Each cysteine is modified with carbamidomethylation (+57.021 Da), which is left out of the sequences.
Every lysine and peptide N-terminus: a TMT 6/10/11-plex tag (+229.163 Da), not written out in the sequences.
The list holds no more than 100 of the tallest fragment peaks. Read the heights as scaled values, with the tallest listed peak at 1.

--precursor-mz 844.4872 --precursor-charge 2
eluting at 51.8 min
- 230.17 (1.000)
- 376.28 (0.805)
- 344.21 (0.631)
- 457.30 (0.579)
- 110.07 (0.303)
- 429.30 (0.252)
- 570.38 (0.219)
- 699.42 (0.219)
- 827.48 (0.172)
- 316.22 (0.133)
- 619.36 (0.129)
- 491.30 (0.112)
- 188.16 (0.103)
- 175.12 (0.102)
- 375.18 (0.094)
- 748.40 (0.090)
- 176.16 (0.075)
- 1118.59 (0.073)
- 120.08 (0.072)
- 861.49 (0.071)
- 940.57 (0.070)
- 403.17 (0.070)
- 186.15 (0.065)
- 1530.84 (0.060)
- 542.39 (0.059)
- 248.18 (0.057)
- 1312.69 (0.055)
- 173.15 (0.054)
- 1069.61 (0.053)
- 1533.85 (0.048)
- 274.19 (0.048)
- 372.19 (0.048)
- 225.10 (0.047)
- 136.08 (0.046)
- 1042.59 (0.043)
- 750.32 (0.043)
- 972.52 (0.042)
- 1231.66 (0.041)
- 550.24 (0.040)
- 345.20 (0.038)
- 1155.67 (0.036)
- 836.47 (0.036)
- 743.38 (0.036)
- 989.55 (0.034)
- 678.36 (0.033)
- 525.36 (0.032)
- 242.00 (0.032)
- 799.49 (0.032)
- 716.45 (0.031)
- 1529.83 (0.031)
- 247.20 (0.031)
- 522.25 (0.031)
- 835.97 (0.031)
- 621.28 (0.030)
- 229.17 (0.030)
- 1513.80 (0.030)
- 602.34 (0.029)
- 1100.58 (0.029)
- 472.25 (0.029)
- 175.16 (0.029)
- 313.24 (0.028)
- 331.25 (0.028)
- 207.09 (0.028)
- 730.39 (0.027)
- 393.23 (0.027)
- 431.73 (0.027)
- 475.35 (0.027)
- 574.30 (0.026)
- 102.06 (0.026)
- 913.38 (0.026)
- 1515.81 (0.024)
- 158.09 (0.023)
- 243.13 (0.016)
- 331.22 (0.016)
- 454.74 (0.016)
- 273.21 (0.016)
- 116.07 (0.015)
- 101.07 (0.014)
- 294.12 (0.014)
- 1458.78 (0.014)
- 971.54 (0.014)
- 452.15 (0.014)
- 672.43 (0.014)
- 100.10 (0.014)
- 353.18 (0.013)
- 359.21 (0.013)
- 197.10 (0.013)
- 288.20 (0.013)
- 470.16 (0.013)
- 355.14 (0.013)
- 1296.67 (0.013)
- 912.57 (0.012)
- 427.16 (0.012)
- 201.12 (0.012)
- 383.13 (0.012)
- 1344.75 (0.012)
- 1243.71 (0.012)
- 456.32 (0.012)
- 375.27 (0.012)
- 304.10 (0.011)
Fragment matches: 376.28 (y1 +K), 491.30 (y2 +D), 619.36 (y3 +Q), 748.40 (y4 +E), 861.49 (y5 +L), 989.55 (y6 +Q), 1118.59 (y7 +E), 1344.75 (y9 +LI), 344.21 (b1 +N), 457.30 (b2 +L), 570.38 (b3 +I), 699.42 (b4 +E), 827.48 (b5 +Q), 940.57 (b6 +L), 1069.61 (b7 +E), 1312.69 (b9 +QD), 602.34 (y3-NH3), 730.39 (y4-H2O), 971.54 (y6-H2O), 972.52 (y6-NH3), 1100.58 (y7-H2O), 316.22 (a1), 429.30 (a2), 542.39 (a3), 799.49 (a5), 912.57 (a6), 835.97 (prec-NH3++), 243.13 (internal IE), 101.07 (imm Q), 102.06 (imm E), 230.17 (intact tag), 836.47 (prec-NH3++ iso1)
Sequences that fit: {"NLIEQLEQDK": "almost certain"}
Molecular formula: C68[13C]8H128N16[15N]2O24 | Mass error: +2.4 ppm | Share of listed intensity explained: 67% | Cleavages seen: 9 of 9 | Source protein: Golgin subfamily A member 4 (Golga4, Q91VW5) | Position in protein: 373-382 | Order not shown by the fragments: none

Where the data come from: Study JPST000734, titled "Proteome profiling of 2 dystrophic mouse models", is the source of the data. Derived from Mus musculus. Recorded for this sample: strain: C57BL/6 background; material: tibialis anterior muscle; health: mixed: healthy and Duchenne muscular dystrophy models; time: 80 weeks of age; multiplexed genotypes: wild type, mdx, mdx52 (3 mice each); fraction: IEF fraction 31. Digest: trypsin. Note that the data were acquired on Q Exactive with HCD fragmentation.